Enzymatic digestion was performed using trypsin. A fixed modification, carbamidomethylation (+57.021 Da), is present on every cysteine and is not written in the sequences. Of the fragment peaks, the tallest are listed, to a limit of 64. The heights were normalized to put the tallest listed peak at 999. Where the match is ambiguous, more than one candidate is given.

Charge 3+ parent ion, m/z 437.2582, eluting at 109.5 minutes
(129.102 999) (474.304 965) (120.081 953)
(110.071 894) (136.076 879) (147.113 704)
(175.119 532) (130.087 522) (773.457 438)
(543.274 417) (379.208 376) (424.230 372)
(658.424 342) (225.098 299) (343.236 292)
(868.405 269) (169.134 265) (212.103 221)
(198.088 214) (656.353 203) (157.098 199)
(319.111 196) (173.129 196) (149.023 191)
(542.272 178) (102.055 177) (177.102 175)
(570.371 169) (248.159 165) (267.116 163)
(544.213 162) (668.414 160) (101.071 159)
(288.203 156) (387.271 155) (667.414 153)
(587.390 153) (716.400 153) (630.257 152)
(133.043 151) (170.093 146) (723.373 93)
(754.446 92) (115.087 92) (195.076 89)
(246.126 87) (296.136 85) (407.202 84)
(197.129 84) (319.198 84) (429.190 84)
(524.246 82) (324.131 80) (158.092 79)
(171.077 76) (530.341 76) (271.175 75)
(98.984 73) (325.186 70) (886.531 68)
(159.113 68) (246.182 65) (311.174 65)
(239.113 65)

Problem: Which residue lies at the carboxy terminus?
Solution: Arginine, R.

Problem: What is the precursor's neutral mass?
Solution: From (m/z − 1.00728) × 3 we get 1308.753 Da.

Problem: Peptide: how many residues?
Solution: A total of 12 residues.

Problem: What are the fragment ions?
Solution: {"y(1) +R": 175.119, "y(2) +L": 288.203, "y(3) +V": 387.271, "y(4) +S": 474.304, "y(5) +L": 587.390, "y(6) +A": 658.424, "y(7) +D": 773.457, "y(8) +I": 886.531, "b(4)": 424.230, "b(7) +IDA": 723.373, "y(1)-NH3": 158.092, "y(2)-NH3": 271.175, "b(4)-NH3": 407.202, "int ASH": 296.136, "imm(H)": 110.071}

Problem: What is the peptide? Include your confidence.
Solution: KASHIDALSVLR
Estimated probability: 99%